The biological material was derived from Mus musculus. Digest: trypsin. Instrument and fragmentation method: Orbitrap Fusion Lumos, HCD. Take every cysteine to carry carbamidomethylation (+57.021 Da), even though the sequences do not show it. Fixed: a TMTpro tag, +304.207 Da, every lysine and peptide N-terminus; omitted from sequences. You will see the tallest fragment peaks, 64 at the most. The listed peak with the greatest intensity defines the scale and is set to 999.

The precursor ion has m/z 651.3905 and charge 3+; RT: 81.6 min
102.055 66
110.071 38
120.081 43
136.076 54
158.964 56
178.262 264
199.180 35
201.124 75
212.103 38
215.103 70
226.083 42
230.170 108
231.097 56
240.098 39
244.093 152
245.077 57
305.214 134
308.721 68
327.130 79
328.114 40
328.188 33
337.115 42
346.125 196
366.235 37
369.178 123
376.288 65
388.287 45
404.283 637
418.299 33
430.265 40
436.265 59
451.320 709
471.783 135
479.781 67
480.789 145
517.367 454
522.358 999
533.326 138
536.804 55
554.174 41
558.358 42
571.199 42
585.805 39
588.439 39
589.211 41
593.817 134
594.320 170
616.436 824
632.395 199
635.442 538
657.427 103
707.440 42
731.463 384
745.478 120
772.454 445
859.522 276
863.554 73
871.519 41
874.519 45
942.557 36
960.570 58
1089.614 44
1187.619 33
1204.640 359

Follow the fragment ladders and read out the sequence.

The neutral mass calculated from the precursor m/z 651.3905 and charge 3+ is 1951.150 Da.

y ions in order from the C-terminus, measured from water plus a proton (19.018):
y1 451.320: +432.302 = K(+304.21)
y2 522.358: +71.038 = A
y3 635.442: +113.084 = L/I
y5 863.554: +228.112 = a gap that fits D + L/I, or E + V, or M + P (order open)
Final y -> MH+: 1088.60 = a stretch of undetermined residues

Series: b; read from: N-terminus; start: a proton (1.007):
b1 404.283: +403.276 = V with the terminal +304.21
b2 517.367: +113.084 = L/I
b3 616.436: +99.069 = V
b4 731.463: +115.027 = D
b5 859.522: +128.059 = Q
b6 960.570: +101.048 = T
b7 1089.614: +129.044 = E
b8 1204.640: +115.026 = D

From b 1204.640, y 635.442 and the neutral mass: 113.08 = L/I

Peptide match VLVDQTEDILAK; calc. mass 1951.149 Da. The steps do not tell L from I, so the letters chosen there are not shown by the ladders.

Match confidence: 0.99
Peak annotations: [(451.320, "y1"), (522.358, "y2"), (635.442, "y3"), (863.554, "y5"), (404.283, "b1"), (517.367, "b2"), (616.436, "b3"), (731.463, "b4"), (859.522, "b5"), (960.570, "b6"), (1089.614, "b7"), (1204.640, "b8"), (942.557, "b6-H2O"), (1187.619, "b8-NH3"), (376.288, "a1"), (588.439, "a3"), (215.103, "internal-VD"), (231.097, "internal-TE"), (244.093, "internal-DQ"), (245.077, "internal-ED"), (328.114, "internal-TED-H2O"), (328.188, "internal-LVD"), (346.125, "internal-TED"), (102.055, "immonium E"), (305.214, "whole tag")]